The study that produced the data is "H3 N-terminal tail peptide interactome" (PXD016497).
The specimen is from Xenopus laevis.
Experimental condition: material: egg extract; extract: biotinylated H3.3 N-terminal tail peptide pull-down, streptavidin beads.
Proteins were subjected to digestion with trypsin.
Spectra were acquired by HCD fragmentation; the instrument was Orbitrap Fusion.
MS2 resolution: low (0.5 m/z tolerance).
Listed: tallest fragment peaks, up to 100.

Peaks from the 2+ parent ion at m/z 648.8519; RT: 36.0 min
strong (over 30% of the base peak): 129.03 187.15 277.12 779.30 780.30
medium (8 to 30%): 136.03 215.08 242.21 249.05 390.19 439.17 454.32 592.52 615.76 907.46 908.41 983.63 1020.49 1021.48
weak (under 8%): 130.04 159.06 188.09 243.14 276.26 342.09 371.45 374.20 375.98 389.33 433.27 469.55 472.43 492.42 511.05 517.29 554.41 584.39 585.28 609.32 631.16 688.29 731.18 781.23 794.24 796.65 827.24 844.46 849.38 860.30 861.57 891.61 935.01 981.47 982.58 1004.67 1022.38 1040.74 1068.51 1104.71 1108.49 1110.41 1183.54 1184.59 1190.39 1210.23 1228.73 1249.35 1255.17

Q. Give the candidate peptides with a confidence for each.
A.
1. LYLKPQDYTR, probability 99%

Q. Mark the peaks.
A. {"276.26": "y2", "439.17": "y3", "779.30": "y6", "907.46": "y7", "454.32": "y7^2+", "1020.49": "y8", "1183.54": "y9", "592.52": "y9^2+", "277.12": "b2", "390.19": "b3", "249.05": "a2", "136.03": "immonium Y", "780.30": "y6 13C", "908.41": "y7 13C", "1184.59": "y9 13C"}

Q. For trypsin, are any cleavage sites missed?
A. None present.

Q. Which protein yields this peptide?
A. acetyl-CoA carboxylase (LOC108715603, A0A1L8HZX3), residues 1830 to 1839.